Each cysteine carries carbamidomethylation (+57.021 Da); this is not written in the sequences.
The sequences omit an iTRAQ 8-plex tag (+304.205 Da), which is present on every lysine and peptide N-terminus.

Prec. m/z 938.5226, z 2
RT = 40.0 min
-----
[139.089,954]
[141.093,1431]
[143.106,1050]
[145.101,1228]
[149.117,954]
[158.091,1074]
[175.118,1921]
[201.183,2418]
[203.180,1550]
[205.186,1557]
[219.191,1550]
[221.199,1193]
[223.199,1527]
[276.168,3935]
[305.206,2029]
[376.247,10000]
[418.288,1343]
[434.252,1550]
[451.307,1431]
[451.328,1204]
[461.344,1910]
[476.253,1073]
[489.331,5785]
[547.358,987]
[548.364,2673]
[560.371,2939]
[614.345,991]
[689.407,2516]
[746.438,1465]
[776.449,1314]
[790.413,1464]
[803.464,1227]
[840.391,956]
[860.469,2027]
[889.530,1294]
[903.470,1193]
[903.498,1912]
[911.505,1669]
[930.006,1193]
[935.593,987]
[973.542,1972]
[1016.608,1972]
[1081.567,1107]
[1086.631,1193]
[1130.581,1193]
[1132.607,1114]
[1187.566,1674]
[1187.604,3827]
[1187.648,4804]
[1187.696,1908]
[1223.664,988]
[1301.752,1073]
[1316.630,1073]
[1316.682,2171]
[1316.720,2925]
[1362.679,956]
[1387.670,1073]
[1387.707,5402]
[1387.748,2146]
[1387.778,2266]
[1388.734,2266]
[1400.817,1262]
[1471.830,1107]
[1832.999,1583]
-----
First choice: ALAEGGGILSQVAETR
Confidence: secure, 99%
PTMs: only the fixed ones
Molecular formula: C73[13C]7H138N23[15N]O27
Theoretical neutral mass: 1875.0368 Da
Protein: Laminin subunit beta 2 (LAMB2, A0ABI8ASV9)
Order taken from the database: S10-Q11
Marked peaks: y1-NH3 158.091, y1 175.118, y2 276.168, b1 376.247, a2 461.344, y4 476.253, b2 489.331, b3 560.371, b4 689.407, b5 746.438, y7 790.413, b6 803.464, b7 860.469, y8 903.498, precursor-NH3^2+ 930.006, b9 1086.631, y12 1187.648, b11 1301.752, y13 1316.682, y14 1387.707, b12 1400.817, b13 1471.830

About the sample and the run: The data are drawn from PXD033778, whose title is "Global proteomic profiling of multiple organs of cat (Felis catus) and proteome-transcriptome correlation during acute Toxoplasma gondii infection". Derived from Felis catus. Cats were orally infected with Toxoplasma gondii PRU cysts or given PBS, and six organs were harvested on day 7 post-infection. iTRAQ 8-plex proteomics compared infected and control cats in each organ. The peptides result from digestion with trypsin. These spectra were measured on TripleTOF 5600.